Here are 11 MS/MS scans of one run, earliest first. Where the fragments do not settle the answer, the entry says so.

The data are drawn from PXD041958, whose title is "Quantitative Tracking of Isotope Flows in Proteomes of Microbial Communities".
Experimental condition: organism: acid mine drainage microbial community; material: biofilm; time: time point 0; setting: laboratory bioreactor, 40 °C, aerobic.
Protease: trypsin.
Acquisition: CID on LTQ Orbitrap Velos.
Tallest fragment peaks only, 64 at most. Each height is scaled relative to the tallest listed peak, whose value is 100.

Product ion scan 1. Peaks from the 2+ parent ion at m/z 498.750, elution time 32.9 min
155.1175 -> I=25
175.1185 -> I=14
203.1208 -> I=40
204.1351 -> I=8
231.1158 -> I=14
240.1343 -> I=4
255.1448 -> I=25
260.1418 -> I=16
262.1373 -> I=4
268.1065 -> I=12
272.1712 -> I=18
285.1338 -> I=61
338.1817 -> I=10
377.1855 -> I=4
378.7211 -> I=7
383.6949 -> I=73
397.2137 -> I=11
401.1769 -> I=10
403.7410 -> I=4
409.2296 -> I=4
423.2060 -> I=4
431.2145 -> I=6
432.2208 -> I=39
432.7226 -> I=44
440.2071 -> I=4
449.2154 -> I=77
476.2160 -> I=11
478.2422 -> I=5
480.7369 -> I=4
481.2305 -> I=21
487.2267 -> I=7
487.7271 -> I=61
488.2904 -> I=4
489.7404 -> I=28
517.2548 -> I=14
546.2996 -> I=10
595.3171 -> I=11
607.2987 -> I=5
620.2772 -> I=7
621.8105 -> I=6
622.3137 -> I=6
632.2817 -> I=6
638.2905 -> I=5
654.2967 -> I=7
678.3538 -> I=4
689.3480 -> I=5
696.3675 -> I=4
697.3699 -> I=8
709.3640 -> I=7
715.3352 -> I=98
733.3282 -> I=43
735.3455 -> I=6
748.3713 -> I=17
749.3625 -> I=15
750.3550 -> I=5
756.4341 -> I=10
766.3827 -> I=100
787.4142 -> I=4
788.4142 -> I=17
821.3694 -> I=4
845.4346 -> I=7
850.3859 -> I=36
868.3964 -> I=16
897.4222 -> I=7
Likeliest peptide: VMGYRQDK (confidence 0.99)
Ion assignments: 203.1208 [a2]; 231.1158 [b2]; 260.1418 [a3]; 262.1373 [y2]; 383.6949 [y6++]; 440.2071 [y7-H2O++]; 449.2154 [y7++]; 489.7404 [p-H2O++]; 546.2996 [y4]; 607.2987 [b5]; 709.3640 [y5]; 748.3713 [y6-H2O]; 749.3625 [y6-NH3]; 766.3827 [y6]; 850.3859 [b7]; 897.4222 [y7]

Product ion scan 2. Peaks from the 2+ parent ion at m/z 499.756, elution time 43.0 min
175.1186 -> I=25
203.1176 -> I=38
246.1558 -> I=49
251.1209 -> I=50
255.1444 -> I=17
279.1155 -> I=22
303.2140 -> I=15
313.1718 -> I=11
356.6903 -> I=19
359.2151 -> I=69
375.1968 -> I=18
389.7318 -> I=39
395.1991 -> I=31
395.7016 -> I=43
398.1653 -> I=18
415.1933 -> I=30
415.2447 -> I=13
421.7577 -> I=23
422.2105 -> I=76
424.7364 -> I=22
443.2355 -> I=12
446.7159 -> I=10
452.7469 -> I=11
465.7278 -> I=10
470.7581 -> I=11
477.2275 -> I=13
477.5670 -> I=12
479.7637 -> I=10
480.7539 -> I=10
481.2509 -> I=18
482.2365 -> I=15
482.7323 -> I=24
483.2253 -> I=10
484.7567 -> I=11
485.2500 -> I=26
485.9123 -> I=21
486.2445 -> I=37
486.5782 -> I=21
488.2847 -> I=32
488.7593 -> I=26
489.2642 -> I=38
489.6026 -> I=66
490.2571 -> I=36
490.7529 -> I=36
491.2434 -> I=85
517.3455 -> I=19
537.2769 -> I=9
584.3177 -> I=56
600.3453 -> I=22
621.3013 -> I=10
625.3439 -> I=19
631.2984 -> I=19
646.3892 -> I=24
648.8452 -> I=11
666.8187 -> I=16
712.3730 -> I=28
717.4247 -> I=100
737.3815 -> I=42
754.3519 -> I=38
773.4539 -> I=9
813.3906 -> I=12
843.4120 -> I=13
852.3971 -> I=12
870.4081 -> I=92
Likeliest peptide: KGNDVYFR (confidence 0.98)
Ion assignments: 175.1186 [y1]; 398.1653 [b4-NH3]; 415.1933 [b4]; 485.2500 [y3]; 490.7529 [p-H2O++]; 491.2434 [p-NH3++]; 584.3177 [y4]; 813.3906 [y6]; 852.3971 [y7-H2O]; 870.4081 [y7]

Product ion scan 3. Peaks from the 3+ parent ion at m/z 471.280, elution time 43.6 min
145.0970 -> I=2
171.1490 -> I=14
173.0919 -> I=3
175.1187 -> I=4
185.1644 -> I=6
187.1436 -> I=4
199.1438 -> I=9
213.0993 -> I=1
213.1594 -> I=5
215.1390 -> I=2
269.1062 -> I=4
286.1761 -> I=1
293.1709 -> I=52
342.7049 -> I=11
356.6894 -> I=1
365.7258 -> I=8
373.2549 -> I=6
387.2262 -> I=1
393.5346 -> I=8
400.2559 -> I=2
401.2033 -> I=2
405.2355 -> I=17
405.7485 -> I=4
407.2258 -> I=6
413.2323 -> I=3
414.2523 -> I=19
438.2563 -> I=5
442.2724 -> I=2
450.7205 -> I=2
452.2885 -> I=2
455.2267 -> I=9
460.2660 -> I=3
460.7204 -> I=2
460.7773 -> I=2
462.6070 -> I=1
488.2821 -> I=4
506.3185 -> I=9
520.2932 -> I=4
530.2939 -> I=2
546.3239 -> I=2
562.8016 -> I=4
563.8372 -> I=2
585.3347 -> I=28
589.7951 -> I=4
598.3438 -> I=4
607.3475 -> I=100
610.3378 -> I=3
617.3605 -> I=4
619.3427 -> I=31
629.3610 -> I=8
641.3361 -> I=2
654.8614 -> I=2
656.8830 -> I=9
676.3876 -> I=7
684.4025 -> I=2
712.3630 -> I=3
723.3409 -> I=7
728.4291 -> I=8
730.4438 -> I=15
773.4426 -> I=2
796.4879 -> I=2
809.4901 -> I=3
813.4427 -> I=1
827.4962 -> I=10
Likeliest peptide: VVSDKAKVPDVVR (confidence 0.99)
Ion assignments: 171.1490 [a2]; 175.1187 [y1]; 199.1438 [b2]; 286.1761 [b3]; 293.1709 [y5++]; 342.7049 [y6++]; 373.2549 [y3]; 401.2033 [b4]; 405.2355 [y11+++]; 414.2523 [b8++]; 438.2563 [y12+++]; 442.2724 [y8++]; 488.2821 [y4]; 506.3185 [y9++]; 520.2932 [b10++]; 563.8372 [y10++]; 585.3347 [y5]; 598.3438 [y11-H2O++]; 607.3475 [y11++]; 656.8830 [y12++]; 684.4025 [y6]; 728.4291 [b7]; 809.4901 [b8-H2O]; 827.4962 [b8]

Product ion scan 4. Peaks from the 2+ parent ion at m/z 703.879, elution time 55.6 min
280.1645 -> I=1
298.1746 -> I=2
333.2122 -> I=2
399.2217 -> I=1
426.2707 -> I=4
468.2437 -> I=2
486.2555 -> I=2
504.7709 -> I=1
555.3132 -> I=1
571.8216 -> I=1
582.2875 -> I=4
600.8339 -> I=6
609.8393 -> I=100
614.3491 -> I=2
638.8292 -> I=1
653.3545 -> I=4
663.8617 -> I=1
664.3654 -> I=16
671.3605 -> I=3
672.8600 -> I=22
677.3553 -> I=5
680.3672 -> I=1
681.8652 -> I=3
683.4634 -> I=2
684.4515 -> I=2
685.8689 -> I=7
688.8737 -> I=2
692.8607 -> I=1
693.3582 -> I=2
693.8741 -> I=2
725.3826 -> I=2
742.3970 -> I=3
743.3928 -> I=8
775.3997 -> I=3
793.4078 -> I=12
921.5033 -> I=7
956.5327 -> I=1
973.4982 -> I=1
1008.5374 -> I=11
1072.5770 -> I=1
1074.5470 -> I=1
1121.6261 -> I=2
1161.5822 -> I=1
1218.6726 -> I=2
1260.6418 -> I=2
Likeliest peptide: TSPLSKEPSFSVK (confidence 0.99)
Ion assignments: 280.1645 [int(SPL-H2O)]; 298.1746 [int(SPL)]; 333.2122 [y3]; 399.2217 [b4]; 426.2707 [int(PLSK)]; 468.2437 [b5-H2O]; 486.2555 [b5]; 504.7709 [y9++]; 555.3132 [int(PLSKE)]; 600.8339 [y11-H2O++]; 609.8393 [y11++]; 614.3491 [b6]; 653.3545 [y12++]; 664.3654 [y6]; 725.3826 [b7-H2O]; 743.3928 [b7]; 775.3997 [y7-H2O]; 793.4078 [y7]; 921.5033 [y8]; 1008.5374 [y9]; 1074.5470 [b10]; 1121.6261 [y10]; 1161.5822 [b11]; 1218.6726 [y11]; 1260.6418 [b12]

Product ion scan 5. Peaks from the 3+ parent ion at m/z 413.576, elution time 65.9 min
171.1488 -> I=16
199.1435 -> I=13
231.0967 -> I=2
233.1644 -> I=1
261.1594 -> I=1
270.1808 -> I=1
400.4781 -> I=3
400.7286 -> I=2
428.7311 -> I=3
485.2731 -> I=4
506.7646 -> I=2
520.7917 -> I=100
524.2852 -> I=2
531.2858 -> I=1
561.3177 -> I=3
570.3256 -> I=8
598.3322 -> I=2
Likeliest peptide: VVALGFVYKDK (confidence 0.90)
Ion assignments: 171.1488 [a2]; 199.1435 [b2]; 270.1808 [b3]; 428.7311 [y7++]; 485.2731 [y8++]; 520.7917 [y9++]; 561.3177 [y10-H2O++]; 570.3256 [y10++]

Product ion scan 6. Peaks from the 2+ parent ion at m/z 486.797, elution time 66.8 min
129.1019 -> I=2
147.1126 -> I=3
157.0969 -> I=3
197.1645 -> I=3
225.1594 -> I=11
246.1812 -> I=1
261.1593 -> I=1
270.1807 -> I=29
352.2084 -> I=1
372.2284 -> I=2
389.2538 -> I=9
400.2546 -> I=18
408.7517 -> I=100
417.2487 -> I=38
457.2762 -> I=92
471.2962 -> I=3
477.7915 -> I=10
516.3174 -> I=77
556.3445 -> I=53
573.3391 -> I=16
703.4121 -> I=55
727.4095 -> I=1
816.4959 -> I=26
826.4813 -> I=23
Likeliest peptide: GVLFVGPGVK (confidence 0.99)
Ion assignments: 129.1019 [a2]; 147.1126 [y1]; 157.0969 [b2]; 246.1812 [y2]; 261.1593 [int(LF)]; 270.1807 [b3]; 352.2084 [y7++]; 389.2538 [a4]; 400.2546 [y4]; 408.7517 [y8++]; 417.2487 [b4]; 457.2762 [y5]; 477.7915 [p-H2O++]; 516.3174 [b5]; 556.3445 [y6]; 573.3391 [b6]; 703.4121 [y7]; 727.4095 [b8]; 816.4959 [y8]; 826.4813 [b9]

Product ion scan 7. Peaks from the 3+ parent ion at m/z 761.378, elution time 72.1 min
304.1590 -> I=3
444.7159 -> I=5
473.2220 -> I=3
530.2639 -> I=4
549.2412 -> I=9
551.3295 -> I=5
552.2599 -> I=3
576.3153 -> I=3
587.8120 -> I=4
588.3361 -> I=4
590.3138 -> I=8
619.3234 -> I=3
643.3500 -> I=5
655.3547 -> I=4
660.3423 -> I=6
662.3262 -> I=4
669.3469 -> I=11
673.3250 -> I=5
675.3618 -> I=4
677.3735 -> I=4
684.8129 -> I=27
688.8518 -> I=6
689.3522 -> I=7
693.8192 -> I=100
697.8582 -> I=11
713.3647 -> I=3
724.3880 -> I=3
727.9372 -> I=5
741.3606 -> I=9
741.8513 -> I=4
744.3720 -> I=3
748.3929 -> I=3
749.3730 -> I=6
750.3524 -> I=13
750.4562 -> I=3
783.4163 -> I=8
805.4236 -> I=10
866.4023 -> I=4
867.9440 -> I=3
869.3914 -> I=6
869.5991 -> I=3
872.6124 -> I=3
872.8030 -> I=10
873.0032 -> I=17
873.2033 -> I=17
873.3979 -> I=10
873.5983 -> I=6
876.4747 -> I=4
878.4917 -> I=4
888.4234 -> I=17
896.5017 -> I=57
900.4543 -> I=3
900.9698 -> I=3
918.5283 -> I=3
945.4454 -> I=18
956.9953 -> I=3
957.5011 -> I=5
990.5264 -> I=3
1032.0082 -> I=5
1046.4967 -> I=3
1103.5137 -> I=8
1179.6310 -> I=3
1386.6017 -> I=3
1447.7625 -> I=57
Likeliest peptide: GKH[Oxidation]VITMLPGEGTGPEICEAAR (confidence 0.50); GKHVITM[Oxidation]LPGEGTGPEICEAAR (confidence 0.40)
Positional isomers that this scan does not fully resolve.
Ion assignments (first sequence): 444.7159 [y8++]; 473.2220 [y9++]; 549.2412 [y5]; 551.3295 [b5]; 552.2599 [y11++]; 590.3138 [b11++]; 660.3423 [b13-H2O++]; 662.3262 [y6]; 669.3469 [b13++]; 684.8129 [y14-H2O++]; 688.8518 [b14-H2O++]; 689.3522 [b14-H2O++ 13C]; 693.8192 [y14++]; 697.8582 [b14++]; 741.3606 [y15-H2O++]; 741.8513 [y15-NH3++]; 783.4163 [b7]; 866.4023 [y17++]; 878.4917 [b8-H2O]; 888.4234 [y8]; 896.5017 [b8]; 945.4454 [y9]; 1046.4967 [y10]; 1103.5137 [y11]

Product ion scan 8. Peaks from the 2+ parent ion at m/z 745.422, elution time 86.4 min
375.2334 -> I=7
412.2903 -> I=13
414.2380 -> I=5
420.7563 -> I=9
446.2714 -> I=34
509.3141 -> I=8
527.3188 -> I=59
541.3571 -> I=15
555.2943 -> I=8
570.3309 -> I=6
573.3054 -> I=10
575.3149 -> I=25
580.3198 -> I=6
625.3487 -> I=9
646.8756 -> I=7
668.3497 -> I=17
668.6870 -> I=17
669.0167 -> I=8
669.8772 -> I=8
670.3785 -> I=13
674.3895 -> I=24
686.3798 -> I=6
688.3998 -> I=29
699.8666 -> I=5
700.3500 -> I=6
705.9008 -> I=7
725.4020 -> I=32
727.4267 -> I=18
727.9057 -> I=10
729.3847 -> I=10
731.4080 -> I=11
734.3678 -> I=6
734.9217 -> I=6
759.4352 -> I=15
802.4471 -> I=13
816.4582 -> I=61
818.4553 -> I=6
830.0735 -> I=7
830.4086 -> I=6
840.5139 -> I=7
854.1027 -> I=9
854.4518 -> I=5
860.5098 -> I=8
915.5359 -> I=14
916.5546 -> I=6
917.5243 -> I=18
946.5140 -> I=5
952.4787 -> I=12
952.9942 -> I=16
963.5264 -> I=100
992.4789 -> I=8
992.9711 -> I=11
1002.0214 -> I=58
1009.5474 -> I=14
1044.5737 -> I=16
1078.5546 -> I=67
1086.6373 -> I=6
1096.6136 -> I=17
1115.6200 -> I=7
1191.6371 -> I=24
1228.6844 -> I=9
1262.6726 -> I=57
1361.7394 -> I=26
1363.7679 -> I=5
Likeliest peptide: KVALDFGALEALSR (confidence 0.99)
Ion assignments: 375.2334 [y3]; 412.2903 [b4]; 446.2714 [y4]; 527.3188 [b5]; 575.3149 [y5]; 674.3895 [b6]; 688.3998 [y6]; 731.4080 [b7]; 759.4352 [y7]; 802.4471 [b8]; 816.4582 [y8]; 915.5359 [b9]; 963.5264 [y9]; 1044.5737 [b10]; 1078.5546 [y10]; 1115.6200 [b11]; 1191.6371 [y11]; 1228.6844 [b12]; 1262.6726 [y12]; 1361.7394 [y13]

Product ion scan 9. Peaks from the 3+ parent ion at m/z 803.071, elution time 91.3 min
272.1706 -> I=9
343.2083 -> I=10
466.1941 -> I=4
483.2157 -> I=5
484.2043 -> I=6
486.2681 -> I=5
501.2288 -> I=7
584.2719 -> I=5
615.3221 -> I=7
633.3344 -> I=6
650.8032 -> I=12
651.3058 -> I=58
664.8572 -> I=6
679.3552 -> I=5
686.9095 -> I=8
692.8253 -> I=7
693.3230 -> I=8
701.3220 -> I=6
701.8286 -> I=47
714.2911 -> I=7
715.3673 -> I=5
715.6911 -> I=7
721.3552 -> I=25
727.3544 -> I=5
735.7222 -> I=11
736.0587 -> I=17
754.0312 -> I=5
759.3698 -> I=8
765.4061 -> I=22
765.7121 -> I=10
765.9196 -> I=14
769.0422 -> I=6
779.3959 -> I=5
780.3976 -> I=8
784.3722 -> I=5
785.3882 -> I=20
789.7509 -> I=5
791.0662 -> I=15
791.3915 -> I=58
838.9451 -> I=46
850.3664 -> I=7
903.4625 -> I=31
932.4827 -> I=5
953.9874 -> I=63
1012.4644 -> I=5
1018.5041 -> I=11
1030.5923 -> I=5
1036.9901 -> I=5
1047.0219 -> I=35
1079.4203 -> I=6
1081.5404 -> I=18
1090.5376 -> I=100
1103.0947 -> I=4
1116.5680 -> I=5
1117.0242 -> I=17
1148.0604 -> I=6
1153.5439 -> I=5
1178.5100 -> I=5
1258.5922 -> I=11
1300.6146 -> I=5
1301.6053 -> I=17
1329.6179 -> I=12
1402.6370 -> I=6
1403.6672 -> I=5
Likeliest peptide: LNSGETEFPISLGYANMLSHVK (confidence 0.90)
Ion assignments: 483.2157 [b5-H2O]; 484.2043 [b5-NH3]; 501.2288 [b5]; 584.2719 [b6-H2O]; 714.2911 [b7-NH3]; 727.3544 [y20+++]; 765.4061 [y14++]; 838.9451 [y15++]; 903.4625 [y16++]; 953.9874 [y17++]; 1018.5041 [y18++]; 1047.0219 [y19++]; 1081.5404 [y20-H2O++]; 1090.5376 [y20++]

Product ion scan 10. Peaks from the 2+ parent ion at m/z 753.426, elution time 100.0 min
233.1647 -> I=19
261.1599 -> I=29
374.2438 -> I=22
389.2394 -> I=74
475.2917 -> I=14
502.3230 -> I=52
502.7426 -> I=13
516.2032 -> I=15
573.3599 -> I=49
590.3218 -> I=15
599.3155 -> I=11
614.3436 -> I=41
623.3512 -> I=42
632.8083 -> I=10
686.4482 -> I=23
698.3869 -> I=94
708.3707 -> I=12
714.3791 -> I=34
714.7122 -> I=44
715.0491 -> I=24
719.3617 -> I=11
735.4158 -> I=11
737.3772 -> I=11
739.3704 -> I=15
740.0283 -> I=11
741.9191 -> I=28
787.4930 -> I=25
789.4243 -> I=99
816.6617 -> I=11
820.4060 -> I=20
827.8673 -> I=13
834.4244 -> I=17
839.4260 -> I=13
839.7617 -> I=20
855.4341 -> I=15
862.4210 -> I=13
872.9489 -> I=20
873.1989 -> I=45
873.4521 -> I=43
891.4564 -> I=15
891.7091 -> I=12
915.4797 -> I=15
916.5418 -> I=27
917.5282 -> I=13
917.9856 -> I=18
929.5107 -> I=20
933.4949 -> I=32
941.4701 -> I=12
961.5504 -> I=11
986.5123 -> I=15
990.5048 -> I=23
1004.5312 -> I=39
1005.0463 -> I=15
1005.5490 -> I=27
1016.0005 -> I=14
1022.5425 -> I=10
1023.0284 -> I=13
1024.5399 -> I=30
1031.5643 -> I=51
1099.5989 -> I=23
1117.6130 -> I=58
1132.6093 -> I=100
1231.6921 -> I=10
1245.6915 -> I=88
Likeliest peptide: LFLTDETLAILEK (confidence 0.99)
Ion assignments: 233.1647 [a2]; 261.1599 [b2]; 374.2438 [b3]; 389.2394 [y3]; 475.2917 [b4]; 502.3230 [y4]; 573.3599 [y5]; 590.3218 [b5]; 614.3436 [y11-H2O++]; 623.3512 [y11++]; 686.4482 [y6]; 719.3617 [b6]; 787.4930 [y7]; 820.4060 [b7]; 915.4797 [b8-H2O]; 916.5418 [y8]; 933.4949 [b8]; 986.5123 [b9-H2O]; 1004.5312 [b9]; 1031.5643 [y9]; 1099.5989 [b10-H2O]; 1117.6130 [b10]; 1132.6093 [y10]; 1245.6915 [y11]

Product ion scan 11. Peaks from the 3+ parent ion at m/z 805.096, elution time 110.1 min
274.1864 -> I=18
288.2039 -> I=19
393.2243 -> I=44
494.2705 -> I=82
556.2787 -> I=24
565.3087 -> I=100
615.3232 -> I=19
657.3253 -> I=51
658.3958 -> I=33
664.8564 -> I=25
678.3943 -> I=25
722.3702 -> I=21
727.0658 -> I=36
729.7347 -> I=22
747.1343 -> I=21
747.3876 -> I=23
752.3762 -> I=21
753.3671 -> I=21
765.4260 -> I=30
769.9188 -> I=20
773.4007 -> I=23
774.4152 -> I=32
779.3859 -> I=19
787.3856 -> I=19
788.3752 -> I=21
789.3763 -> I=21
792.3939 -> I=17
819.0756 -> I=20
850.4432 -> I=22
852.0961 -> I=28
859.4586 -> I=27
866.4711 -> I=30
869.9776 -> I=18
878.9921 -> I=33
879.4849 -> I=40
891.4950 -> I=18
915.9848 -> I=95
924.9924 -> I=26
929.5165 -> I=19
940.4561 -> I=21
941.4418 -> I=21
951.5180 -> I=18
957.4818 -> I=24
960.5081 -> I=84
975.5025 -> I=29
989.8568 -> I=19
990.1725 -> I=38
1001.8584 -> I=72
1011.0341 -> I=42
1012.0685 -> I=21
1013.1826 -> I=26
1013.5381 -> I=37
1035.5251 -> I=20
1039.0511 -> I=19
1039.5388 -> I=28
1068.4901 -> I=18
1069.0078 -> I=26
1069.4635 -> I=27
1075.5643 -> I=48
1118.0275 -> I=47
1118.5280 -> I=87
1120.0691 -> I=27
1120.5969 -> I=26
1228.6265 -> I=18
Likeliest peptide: ICPIETPEGPNIGLITSLATFAR (confidence 0.90)
Ion assignments: 393.2243 [y3]; 494.2705 [y4]; 556.2787 [b5]; 565.3087 [y5]; 657.3253 [b6]; 678.3943 [y6]; 765.4260 [y7]; 866.4711 [y8]; 869.9776 [y17-H2O++]; 878.9921 [y17++]; 929.5165 [y18++]; 940.4561 [b9]